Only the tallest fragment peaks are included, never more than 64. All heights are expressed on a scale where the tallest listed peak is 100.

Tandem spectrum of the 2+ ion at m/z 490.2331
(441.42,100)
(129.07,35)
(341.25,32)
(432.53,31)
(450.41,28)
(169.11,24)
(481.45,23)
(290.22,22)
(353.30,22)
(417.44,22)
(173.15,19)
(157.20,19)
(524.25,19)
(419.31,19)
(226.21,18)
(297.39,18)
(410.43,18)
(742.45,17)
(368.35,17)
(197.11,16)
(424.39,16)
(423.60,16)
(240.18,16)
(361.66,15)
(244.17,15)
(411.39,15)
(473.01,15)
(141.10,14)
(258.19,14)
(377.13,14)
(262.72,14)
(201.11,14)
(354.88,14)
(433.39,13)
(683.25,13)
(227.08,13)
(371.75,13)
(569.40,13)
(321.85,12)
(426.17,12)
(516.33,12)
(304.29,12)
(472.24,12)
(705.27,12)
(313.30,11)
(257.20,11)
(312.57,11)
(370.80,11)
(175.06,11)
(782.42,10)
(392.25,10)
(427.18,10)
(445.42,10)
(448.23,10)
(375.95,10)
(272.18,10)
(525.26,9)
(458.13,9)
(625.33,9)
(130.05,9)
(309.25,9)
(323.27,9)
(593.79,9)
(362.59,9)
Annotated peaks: {"y1-H2O+": 129.07, "b2+": 226.21, "y2-H2O+": 257.20, "prec-H3PO4++": 441.42, "prec-H2O++": 481.45, "y4+": 516.33, "y5+": 683.25, "b6+": 705.27}
Best hit: QPAS[Phospho]QLQK - 0.55
Neutral mass: 978.452 Da

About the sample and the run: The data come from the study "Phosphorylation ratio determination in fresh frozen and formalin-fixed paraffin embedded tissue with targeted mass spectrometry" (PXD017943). The specimen is from Homo sapiens. Sample conditions: material: fresh frozen brain tissue; clinical group: normal brain. Which instrument? Orbitrap Fusion Lumos. MS2 resolution: low (0.5 m/z tolerance).